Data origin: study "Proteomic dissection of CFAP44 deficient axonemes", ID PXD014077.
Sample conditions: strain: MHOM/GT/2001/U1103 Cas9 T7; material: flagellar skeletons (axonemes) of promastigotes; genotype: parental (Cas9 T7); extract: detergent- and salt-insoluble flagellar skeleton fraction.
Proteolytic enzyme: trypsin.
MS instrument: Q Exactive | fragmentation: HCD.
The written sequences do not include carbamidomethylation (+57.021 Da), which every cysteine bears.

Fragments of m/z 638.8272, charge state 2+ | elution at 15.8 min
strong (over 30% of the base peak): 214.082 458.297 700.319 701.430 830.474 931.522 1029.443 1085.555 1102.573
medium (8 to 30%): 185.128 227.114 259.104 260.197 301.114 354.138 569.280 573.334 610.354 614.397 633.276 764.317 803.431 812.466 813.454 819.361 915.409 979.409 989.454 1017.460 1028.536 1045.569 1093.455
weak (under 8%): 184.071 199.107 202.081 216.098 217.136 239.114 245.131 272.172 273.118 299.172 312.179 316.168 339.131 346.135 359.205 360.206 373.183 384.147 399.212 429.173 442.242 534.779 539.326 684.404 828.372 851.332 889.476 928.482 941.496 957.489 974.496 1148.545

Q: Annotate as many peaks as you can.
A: int. PT at 199.107 | b3-H2O at 214.082 | int. NT at 216.098 | int. SGN at 259.104 | y2 at 260.197 | int. GNT at 273.118 | b4 at 346.135 | int. ESR at 373.183 | b5-H2O at 429.173 | int. SRPT at 442.242 | y4 at 458.297 | y5 at 614.397 | y6-NH3 at 684.404 | y6 at 701.430 | y7-H2O at 812.466 | y7-NH3 at 813.454 | b8 at 819.361 | y7 at 830.474 | y8 at 931.522 | b10 at 1017.460 | y9-NH3 at 1028.536 | y9 at 1045.569 | y10-NH3 at 1085.555

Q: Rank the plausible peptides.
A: SSGNTESRPTLK, near certain
Looks chimeric with: AINSQMSM[Oxidation]SHR (2+), giving b2 at 185.128 | b3 at 299.172 | y2 at 312.179 | y3 at 399.212 | y5 at 633.276 | y6 at 764.317 | y8 at 979.409 | y9 at 1093.455